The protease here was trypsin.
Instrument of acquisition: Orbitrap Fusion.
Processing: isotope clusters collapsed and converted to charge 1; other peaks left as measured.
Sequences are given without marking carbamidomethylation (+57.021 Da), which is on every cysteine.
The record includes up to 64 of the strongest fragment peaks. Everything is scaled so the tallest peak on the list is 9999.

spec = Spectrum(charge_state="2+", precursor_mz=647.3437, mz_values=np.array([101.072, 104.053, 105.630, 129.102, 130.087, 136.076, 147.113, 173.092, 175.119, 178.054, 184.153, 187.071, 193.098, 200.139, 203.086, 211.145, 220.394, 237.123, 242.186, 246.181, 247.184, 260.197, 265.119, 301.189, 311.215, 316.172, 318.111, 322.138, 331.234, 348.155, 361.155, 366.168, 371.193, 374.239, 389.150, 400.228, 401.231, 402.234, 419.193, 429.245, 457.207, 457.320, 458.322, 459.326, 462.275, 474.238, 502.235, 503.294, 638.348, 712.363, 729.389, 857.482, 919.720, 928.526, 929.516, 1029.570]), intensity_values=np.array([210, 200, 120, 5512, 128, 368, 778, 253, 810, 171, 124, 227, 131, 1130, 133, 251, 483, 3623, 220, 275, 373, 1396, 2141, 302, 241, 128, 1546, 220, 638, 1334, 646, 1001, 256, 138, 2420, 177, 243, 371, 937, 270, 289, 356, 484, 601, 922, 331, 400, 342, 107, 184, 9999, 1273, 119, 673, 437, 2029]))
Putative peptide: TYTAKPETVQR
Reliability: 99%
Lower-ranked matches: none close
PTMs: none
Chemical formula: C56H92N16O19
Theoretical neutral mass: 1292.6725 Da
Backbone bonds with an ion: 6 of 10
Order taken from the database: T1-Y2, P6-E7, T8-Q10
Matched peaks: 101.072 [Q immonium], 136.076 [Y immonium], 173.092 [internal TA], 175.119 [y1], 200.139 [internal AK], 237.123 [a2], 265.119 [b2], 301.189 [internal TAK], 348.155 [b3-H2O], 366.168 [b3], 419.193 [b4-H2O], 429.245 [y7²⁺], 503.294 [y4], 712.363 [y6-NH3], 729.389 [y6], 857.482 [y7], 928.526 [y8], 1029.570 [y9]